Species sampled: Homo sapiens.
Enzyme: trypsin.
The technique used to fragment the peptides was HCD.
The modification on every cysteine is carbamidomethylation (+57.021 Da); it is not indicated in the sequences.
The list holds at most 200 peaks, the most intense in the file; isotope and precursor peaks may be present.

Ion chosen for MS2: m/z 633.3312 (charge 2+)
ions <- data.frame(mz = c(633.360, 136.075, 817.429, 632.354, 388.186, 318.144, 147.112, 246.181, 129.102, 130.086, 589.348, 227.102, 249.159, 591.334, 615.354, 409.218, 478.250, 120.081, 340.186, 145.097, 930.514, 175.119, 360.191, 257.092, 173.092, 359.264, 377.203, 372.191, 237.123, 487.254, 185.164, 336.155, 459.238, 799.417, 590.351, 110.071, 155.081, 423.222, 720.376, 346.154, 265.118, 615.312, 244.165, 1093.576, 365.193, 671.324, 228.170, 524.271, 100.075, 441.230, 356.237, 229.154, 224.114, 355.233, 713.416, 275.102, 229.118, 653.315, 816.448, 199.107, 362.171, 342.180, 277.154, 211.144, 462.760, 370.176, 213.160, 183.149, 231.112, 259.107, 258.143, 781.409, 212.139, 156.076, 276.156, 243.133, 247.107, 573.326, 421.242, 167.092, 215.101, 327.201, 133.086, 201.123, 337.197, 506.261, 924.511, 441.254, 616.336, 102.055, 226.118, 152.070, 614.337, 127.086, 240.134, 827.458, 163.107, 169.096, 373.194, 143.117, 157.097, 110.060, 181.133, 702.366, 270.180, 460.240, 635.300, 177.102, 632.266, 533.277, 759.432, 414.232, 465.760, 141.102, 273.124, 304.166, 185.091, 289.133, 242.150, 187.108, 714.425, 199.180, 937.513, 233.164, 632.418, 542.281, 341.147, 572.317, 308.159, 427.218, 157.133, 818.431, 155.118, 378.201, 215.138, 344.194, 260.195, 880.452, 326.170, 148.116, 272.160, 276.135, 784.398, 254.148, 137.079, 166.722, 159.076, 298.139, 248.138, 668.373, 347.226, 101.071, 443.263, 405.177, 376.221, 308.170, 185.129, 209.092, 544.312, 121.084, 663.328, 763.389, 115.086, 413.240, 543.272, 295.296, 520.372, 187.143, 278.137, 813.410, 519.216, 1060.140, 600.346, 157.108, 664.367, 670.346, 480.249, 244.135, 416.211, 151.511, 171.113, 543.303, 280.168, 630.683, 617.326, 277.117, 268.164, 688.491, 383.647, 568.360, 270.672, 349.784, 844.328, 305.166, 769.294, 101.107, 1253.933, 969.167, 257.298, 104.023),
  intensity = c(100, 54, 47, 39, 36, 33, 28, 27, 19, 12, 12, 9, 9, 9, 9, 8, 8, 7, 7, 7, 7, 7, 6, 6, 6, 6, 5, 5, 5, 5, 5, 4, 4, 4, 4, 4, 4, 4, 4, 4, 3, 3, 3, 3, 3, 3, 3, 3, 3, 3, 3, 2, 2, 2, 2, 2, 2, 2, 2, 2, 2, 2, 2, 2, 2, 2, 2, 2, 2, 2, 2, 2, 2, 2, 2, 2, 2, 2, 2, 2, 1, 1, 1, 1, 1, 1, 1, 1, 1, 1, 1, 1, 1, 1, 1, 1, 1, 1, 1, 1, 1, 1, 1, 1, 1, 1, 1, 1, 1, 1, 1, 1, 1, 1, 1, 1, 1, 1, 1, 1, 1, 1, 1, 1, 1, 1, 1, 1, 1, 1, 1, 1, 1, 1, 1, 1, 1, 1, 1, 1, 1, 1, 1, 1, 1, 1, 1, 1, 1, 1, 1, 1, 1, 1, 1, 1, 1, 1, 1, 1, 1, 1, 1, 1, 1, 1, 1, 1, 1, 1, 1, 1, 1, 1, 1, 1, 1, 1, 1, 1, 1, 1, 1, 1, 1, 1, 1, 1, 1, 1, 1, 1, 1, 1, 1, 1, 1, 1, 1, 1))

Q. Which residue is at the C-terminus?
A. K = lysine.

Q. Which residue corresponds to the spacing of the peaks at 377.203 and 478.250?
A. The gap comes to 101.047. The residue that fits is threonine (T), residue mass 101.048.

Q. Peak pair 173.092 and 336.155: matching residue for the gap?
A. Difference 163.063, in line with tyrosine (Y) (residue mass 163.063).

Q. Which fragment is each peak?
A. y1 (147.112), y2 (276.156), y3 (377.203), y4 (478.250), y5 (591.334), y6 (720.376), y7 (817.429), y7(2+) (409.218), y8 (930.514), y8(2+) (465.760), y9 (1093.576), b2 (173.092), b3 (336.155), y1-18 (129.102), y1-17 (130.086), y2-18 (258.143), y4-18 (460.240), y5-18 (573.326), y6-18 (702.366), y7-18 (799.417), b2-18 (155.081), b3-18 (318.144), a2 (145.097), a3 (308.159), int(LP-28) (183.149), int(LT-28) (187.143), int(PQ(deam)-28) (199.107), int(LP) (211.144), int(LT) (215.138), int(PQ(deam)) (227.102), int(TY-28) (237.123), int(Q(deam)L) (243.133), int(TY-18) (247.107), int(YL-28) (249.159), int(TY) (265.118), int(YL) (277.154), int(LPQ(deam)) (340.186), int(TYL-18) (360.191), int(TYL) (378.201), int(PQ(deam)LT) (441.230), int(PQ(deam)LTT) (542.281), int(PQ(deam)LTTE) (671.324), imm. K (101.107), imm. E (102.055), imm. Y (136.075), imm. Y+i (137.079), y1+i (148.116), int(Q(deam)L)+i (244.135), y7+i (818.431)

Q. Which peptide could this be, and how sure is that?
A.
1) ATYLPQ(deam)LTTEK [99%]

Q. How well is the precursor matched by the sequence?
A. m/z (calc) = 633.3348; error = -5.7 ppm.

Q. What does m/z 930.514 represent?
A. Ion: y8. m/z: 930.514. Corresponds to the last 8 residues (LPQLTTEK), charge 1+.

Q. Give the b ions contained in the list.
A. b2 and b3.